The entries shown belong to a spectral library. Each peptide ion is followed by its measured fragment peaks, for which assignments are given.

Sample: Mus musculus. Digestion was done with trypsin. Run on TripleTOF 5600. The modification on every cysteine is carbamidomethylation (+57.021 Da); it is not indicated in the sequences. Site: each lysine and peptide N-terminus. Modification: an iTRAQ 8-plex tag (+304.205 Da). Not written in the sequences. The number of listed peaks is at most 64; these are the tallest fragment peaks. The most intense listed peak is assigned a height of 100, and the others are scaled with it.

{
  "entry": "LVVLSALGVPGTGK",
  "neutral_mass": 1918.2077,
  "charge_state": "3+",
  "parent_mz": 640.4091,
  "peak_list": [[110.068, 10], [140.033, 22], [141.094, 12], [143.102, 18], [145.109, 14], [147.112, 13], [155.083, 8], [160.092, 17], [161.105, 7], [162.093, 7], [166.102, 12], [171.059, 37], [171.072, 9], [175.120, 14], [177.103, 13], [201.182, 33], [201.194, 9], [203.184, 13], [205.098, 12], [215.131, 9], [219.193, 22], [221.127, 17], [221.199, 19], [249.121, 12], [255.087, 100], [257.095, 34], [262.118, 7], [305.213, 14, "cleaved tag"], [323.217, 29], [374.232, 8], [377.192, 23], [382.231, 8, "y(5)^2"], [392.241, 9], [418.297, 36, "b(1)"], [451.318, 25, "y(1)"], [473.176, 17], [508.346, 10], [517.363, 54, "b(2)"], [546.261, 9], [564.393, 9], [609.383, 13, "y(3)"], [616.432, 32, "b(3)"], [620.342, 11], [620.366, 11], [648.399, 7, "y(4)-H2O"], [659.314, 8], [665.382, 9], [666.408, 10, "y(4)"], [695.441, 8], [703.399, 9], [729.515, 14, "b(4)"], [763.460, 42, "y(5)"], [767.375, 11], [798.525, 18], [798.542, 13, "b(5)-H2O"], [798.544, 14], [816.535, 12], [869.563, 16], [887.582, 14, "b(6)"], [954.492, 12], [996.443, 10], [1057.701, 14, "b(8)"], [1091.548, 11], [1318.677, 10]]
}
Chance of being right: 0.99

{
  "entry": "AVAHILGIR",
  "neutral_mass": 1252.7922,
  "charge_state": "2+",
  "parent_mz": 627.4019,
  "peak_list": [[110.071, 21, "Imm-H"], [136.078, 14], [139.087, 7], [141.097, 9], [143.101, 10], [145.105, 18], [147.110, 6], [158.079, 7], [160.088, 23], [162.092, 9], [165.118, 6], [175.118, 17, "y(1)"], [201.182, 32], [203.184, 8], [205.189, 7], [209.102, 6], [219.195, 15], [221.192, 9], [251.150, 6], [255.088, 6], [301.220, 7], [304.225, 6], [305.207, 10], [308.172, 5, "internal-VAH"], [322.195, 6], [323.222, 10], [328.199, 7, "y(3)-NH3"], [376.249, 34, "b(1)"], [400.290, 6], [404.276, 6], [418.294, 6], [436.253, 5], [451.316, 15], [475.310, 13, "b(2)"], [492.296, 8], [496.272, 5], [514.333, 7], [546.352, 18, "b(3)"], [549.334, 9], [552.361, 5], [568.325, 6], [618.402, 5, "parent-H2O^2"], [620.358, 7], [655.418, 6, "a(4)"], [661.391, 7], [683.413, 11, "b(4)"], [683.426, 10], [718.430, 12], [779.495, 17, "y(7)"], [796.498, 6, "b(5)"], [878.551, 15, "y(8)"], [878.574, 10], [888.546, 9], [949.593, 61], [949.629, 7], [950.625, 10], [1035.635, 12], [1036.597, 7], [1105.683, 6], [1109.683, 15], [1112.717, 10], [1253.799, 100, "parent"], [1254.456, 6], [1579.785, 5]]
}
Chance of being right: 0.99

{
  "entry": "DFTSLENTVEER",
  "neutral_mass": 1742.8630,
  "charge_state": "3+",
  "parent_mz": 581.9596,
  "peak_list": [[136.075, 6], [141.095, 7], [143.102, 9], [145.101, 8], [147.106, 6], [158.092, 13, "y(1)-NH3"], [160.088, 17], [171.057, 8], [171.076, 7], [173.128, 12, "internal-SL-CO"], [175.120, 40, "y(1)"], [201.123, 6, "internal-SL"], [201.176, 5], [201.186, 12], [203.182, 6], [215.139, 6], [216.100, 6, "internal-NT"], [219.194, 8], [255.089, 9], [257.162, 6], [287.134, 5, "y(2)-NH3"], [304.162, 30, "y(2)"], [305.212, 6, "cleaved tag"], [317.189, 7], [415.193, 5, "y(3)-H2O"], [416.181, 6, "y(3)-NH3"], [418.297, 8], [419.240, 8], [420.236, 100, "b(1)"], [433.208, 12, "y(3)"], [434.251, 16], [478.302, 7], [532.268, 14, "y(4)"], [532.284, 5], [539.311, 19, "a(2)"], [567.310, 29, "b(2)"], [577.276, 8], [615.310, 5, "y(5)-H2O"], [624.343, 5], [633.325, 13, "y(5)"], [649.326, 6], [650.318, 5], [650.340, 13, "b(3)-H2O"], [668.339, 7], [668.354, 9, "b(3)"], [706.306, 6], [719.359, 6], [727.375, 7], [729.344, 5, "y(6)-H2O"], [730.320, 8], [730.339, 14, "y(6)-NH3"], [737.371, 38, "b(4)-H2O"], [747.350, 23], [747.371, 21, "y(6)"], [755.380, 17, "b(4)"], [755.406, 5], [762.409, 5], [841.366, 7], [858.395, 18, "y(7)-H2O"], [859.361, 8], [876.404, 30, "y(7)"], [989.485, 6, "y(8)"], [1058.525, 5, "y(9)-H2O"], [1076.525, 10, "y(9)"]]
}
Chance of being right: 0.99

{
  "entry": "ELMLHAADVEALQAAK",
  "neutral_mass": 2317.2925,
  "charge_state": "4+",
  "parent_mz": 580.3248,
  "peak_list": [[110.068, 37, "Imm-H"], [136.073, 26], [141.091, 15], [141.104, 11], [143.095, 14], [145.099, 12], [155.081, 11], [159.096, 13], [160.084, 21], [160.104, 11], [162.094, 19], [163.105, 15], [166.097, 18], [170.103, 11], [171.057, 51], [175.115, 20], [199.111, 14], [201.179, 51], [203.183, 21], [215.114, 11], [219.190, 21], [219.200, 20], [221.193, 15], [255.089, 12], [272.171, 11], [305.206, 15], [305.209, 34], [323.211, 20], [323.227, 15], [388.237, 11], [418.292, 18], [434.250, 39, "b(1)"], [440.278, 18], [441.254, 11], [451.317, 100, "y(1)"], [452.251, 14], [461.301, 11], [464.772, 18, "b(5)^2"], [465.262, 12], [522.353, 18, "y(2)"], [543.322, 11], [547.336, 23, "b(2)"], [563.294, 11], [564.402, 14], [565.328, 11], [593.389, 22, "y(3)"], [628.844, 13], [642.852, 14, "b(9)^2"], [658.371, 13], [668.366, 13], [678.380, 27, "b(3)"], [679.405, 11], [703.424, 15], [791.440, 12], [791.463, 25, "b(4)"], [832.383, 15], [999.546, 20, "b(6)"], [1017.641, 38], [1070.603, 11, "b(7)"], [1185.630, 53, "b(8)"], [1235.639, 25], [1385.719, 11], [1413.736, 32, "b(10)"], [1484.757, 22, "b(11)"]]
}
Chance of being right: 0.99

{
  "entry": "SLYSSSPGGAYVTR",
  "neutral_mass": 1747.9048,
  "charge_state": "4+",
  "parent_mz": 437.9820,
  "peak_list": [[127.085, 3, "internal-PG-CO"], [136.076, 100, "Imm-Y"], [143.104, 4], [144.078, 3], [145.101, 4], [147.108, 4], [153.110, 10], [155.082, 10, "internal-PG"], [157.059, 4], [158.093, 7, "y(1)-NH3"], [160.088, 24], [162.092, 5], [173.130, 5], [174.129, 3], [175.119, 22, "y(1)"], [185.090, 3, "internal-SP"], [201.184, 7], [207.114, 4], [212.104, 14, "internal-PGG"], [219.191, 4], [223.105, 3], [233.096, 3], [235.146, 8], [242.115, 3, "internal-SPG"], [255.149, 4], [259.143, 10, "y(2)-NH3"], [263.138, 3, "internal-YV"], [276.167, 15, "y(2)"], [283.141, 8, "internal-PGGA"], [301.149, 3], [305.210, 3, "cleaved tag"], [313.188, 3], [323.227, 3], [343.238, 3], [358.208, 3, "y(3)-NH3"], [362.232, 4], [364.247, 4, "a(1)"], [374.229, 37], [392.243, 34, "b(1)"], [418.206, 4], [446.200, 4, "internal-PGGAY"], [447.221, 4], [459.320, 4], [477.329, 9, "a(2)"], [477.347, 5], [487.315, 11, "b(2)-H2O"], [505.327, 33, "b(2)"], [538.290, 19, "y(4)"], [538.311, 16], [609.331, 6, "y(5)"], [640.399, 4, "a(3)"], [666.349, 10, "y(6)"], [666.366, 5], [666.388, 4], [668.388, 10, "b(3)"], [723.356, 12], [723.379, 42, "y(7)"], [723.426, 3], [737.406, 3, "b(4)-H2O"], [755.436, 3, "b(4)"], [820.415, 9], [820.440, 23, "y(8)"], [907.458, 3, "y(9)"], [911.479, 5, "b(6)-H2O"]]
}
Chance of being right: 0.99

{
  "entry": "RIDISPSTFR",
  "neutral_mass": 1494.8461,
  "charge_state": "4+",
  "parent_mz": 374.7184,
  "peak_list": [[112.086, 6, "Imm-R-NH3"], [130.075, 11], [131.113, 7], [132.082, 13], [139.084, 8], [141.095, 9], [143.097, 9], [145.108, 7], [147.108, 7], [153.108, 18], [156.101, 28], [158.080, 7], [158.108, 26], [159.101, 12], [160.086, 56], [160.114, 55], [161.111, 12], [162.094, 15], [166.104, 10], [170.118, 6], [172.124, 9], [174.126, 9], [175.116, 19, "y(1)"], [186.134, 11], [187.142, 7], [188.146, 8], [190.096, 11], [201.175, 9], [201.189, 7], [202.130, 7], [205.192, 7], [219.192, 16], [221.125, 9], [231.160, 17, "b(1)^2"], [304.225, 10], [305.157, 7, "y(2)-NH3"], [313.192, 12], [322.186, 14, "y(2)"], [423.236, 21, "y(3)"], [444.277, 23], [445.275, 8, "b(5)^2"], [451.312, 7], [453.292, 9], [472.333, 8], [474.244, 7], [474.322, 9], [510.266, 21, "y(4)"], [547.330, 8], [548.362, 9], [563.370, 18], [576.391, 7], [590.401, 34], [590.423, 26], [592.402, 22], [594.404, 21], [607.309, 10, "y(5)"], [617.434, 15], [645.434, 8], [672.394, 9, "b(3)-NH3"], [689.418, 100, "b(3)"], [689.458, 20], [861.531, 14], [871.536, 11, "b(5)-H2O"], [889.586, 8]]
}
Chance of being right: 0.99